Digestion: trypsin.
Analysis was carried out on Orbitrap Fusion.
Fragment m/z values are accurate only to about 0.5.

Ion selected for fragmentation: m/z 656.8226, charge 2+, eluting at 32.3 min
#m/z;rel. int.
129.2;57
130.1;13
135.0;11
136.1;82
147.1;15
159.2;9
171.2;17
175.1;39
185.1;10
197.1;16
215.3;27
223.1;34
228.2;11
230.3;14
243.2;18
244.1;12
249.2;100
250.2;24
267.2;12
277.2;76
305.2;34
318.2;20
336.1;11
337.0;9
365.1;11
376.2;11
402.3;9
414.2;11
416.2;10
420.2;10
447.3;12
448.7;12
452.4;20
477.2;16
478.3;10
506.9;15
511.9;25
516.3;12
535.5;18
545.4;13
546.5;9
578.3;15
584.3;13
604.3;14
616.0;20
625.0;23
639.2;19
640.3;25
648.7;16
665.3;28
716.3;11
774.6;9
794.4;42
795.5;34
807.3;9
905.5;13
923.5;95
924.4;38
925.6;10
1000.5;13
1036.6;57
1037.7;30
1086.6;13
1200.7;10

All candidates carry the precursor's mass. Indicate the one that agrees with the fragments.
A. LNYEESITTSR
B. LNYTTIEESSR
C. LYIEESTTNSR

Answer: C

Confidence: 0.99
Interpreted peaks:
175.1	y1
376.2	y3
477.2	y4
578.3	y5
665.3	y6
794.4	y7
923.5	y8
1036.6	y9
277.2	b2
249.2	a2
136.1	imm. Y
924.4	y8 13C
1037.7	y9 13C